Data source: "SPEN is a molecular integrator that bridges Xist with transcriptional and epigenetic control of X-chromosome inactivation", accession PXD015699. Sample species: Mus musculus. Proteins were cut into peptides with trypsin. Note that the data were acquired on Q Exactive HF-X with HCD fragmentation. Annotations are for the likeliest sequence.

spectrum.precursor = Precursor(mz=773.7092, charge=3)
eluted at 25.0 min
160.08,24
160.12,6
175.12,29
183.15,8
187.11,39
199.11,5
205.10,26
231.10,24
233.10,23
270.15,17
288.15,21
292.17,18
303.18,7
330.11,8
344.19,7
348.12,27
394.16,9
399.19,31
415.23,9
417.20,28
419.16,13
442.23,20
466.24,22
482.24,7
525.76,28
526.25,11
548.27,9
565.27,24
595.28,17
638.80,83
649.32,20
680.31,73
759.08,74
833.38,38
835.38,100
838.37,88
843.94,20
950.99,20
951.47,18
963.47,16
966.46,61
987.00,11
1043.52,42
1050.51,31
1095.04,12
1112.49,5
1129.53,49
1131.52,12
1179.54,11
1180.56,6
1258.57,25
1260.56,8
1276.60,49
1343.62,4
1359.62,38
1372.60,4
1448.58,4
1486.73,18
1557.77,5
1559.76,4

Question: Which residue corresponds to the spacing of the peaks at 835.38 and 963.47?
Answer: Difference 128.09, in line with lysine (K) (residue mass 128.09).

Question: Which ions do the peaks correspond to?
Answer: 548.27 is y5, 649.32 is y6, 835.38 is y8, 963.47 is y9, 482.24 is y9(2+), 1050.51 is y10, 525.76 is y10(2+), 1179.54 is y11, 1276.60 is y12, 638.80 is y12(2+), 1486.73 is y14, 1557.77 is y15, 950.99 is y18(2+), 233.10 is b2, 348.12 is b3, 419.16 is b4, 833.38 is b8, 417.20 is b8(2+), 1043.52 is b10, 330.11 is b3-H2O, 205.10 is a2, 231.10 is internal ET, 344.19 is internal SQK, 415.23 is internal ASQK, 442.23 is internal PESK

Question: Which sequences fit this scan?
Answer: MTDASQKAPLPESKGETSGQEK (prob. 0.99)
Probable co-eluting peptide: SVTEYKNEEYQR [z=2] - 175.12 is y1, 187.11 is b2, 288.15 is b3, 303.18 is y2, 466.24 is y3, 595.28 is y4, 838.37 is y6, 966.46 is y7, 1129.53 is y8, 1258.57 is y9, 1359.62 is y10